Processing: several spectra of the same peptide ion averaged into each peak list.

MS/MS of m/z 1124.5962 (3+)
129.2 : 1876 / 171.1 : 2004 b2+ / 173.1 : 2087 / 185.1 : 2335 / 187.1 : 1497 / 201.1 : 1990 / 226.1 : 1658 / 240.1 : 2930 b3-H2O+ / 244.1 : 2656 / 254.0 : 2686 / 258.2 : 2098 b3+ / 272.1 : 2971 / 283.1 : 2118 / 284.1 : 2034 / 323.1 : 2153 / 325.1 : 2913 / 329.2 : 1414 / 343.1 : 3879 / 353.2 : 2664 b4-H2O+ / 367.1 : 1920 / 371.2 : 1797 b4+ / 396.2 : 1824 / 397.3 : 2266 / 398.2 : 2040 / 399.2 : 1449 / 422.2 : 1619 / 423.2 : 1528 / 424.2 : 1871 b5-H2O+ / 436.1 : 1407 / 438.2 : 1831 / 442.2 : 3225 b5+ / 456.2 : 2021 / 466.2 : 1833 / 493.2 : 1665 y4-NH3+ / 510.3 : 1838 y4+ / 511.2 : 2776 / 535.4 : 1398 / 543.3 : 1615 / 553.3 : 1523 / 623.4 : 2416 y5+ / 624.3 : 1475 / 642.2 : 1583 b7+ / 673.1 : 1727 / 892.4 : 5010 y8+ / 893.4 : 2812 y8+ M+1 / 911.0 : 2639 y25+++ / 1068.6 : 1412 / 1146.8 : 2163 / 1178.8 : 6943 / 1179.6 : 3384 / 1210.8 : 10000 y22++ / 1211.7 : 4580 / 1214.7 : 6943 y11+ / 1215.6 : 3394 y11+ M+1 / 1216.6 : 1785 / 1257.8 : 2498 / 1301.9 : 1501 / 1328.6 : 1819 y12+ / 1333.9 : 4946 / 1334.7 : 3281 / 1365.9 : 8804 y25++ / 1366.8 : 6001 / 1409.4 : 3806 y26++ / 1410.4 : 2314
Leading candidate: VASIALSPNVPGQIFM[Oxidation]GVM[Oxidation]VNPPKPGDISYLK [0.90]
Mods: oxidation on M16 and oxidation on M19; Cleavages seen: 12 of 31; Residues whose order the peaks leave open: V1-A2, P8-V10, P11-V20, P22-K24, P25-D27, S29-K32

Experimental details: The biological material was derived from Zea mays. Fragmentation was done with HCD. Fragment tolerance: 0.5 m/z.